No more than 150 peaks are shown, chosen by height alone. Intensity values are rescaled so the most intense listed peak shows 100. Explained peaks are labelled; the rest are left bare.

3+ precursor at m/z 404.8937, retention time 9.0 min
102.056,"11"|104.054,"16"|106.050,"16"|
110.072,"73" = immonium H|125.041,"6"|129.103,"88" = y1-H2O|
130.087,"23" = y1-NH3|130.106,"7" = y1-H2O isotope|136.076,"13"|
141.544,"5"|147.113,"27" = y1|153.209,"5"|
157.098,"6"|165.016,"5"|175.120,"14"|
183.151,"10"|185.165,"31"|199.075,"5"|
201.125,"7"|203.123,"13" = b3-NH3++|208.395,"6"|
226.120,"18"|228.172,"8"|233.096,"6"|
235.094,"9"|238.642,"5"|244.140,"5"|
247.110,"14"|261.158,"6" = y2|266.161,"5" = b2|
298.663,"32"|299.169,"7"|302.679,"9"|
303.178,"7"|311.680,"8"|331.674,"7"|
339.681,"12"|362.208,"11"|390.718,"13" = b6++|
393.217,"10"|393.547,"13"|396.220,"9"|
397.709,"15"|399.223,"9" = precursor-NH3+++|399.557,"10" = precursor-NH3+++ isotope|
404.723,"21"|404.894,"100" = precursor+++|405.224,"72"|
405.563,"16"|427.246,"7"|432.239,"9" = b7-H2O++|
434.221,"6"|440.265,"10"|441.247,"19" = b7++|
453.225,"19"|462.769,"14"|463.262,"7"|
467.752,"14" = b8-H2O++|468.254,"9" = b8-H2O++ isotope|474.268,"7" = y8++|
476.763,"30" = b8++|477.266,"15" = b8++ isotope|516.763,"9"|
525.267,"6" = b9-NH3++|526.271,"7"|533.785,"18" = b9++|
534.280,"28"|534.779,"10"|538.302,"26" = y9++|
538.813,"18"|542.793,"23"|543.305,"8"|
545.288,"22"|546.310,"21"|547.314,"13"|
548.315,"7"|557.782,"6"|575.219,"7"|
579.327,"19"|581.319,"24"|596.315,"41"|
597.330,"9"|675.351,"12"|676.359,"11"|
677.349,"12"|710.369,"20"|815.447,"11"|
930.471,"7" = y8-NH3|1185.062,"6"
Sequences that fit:
  HKRFPNTANK (prob. 0.99)
Chemical formula: C53H85N19O14; Monoisotopic mass: 1211.6523 Da; Error: +5.7 ppm; Protein: Small acid-soluble spore protein, alpha/beta-type, conserved site (DEACI_0850, A0A8S0X0S5); Species: Acididesulfobacillus acetoxydans

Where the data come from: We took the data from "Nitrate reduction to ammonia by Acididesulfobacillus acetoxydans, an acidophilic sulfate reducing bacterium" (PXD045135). Organism(s): Acididesulfobacillus acetoxydans. Sample conditions: strain: DSM 29876; material: cells; medium: anoxic basal medium with glycerol and yeast extract; time: mid-exponential phase; treatment: sulfate as electron acceptor (20 mM sulfate). Digestion enzyme: trypsin. The fragmentation method was HCD, and the measurements were made on Orbitrap Exploris 480.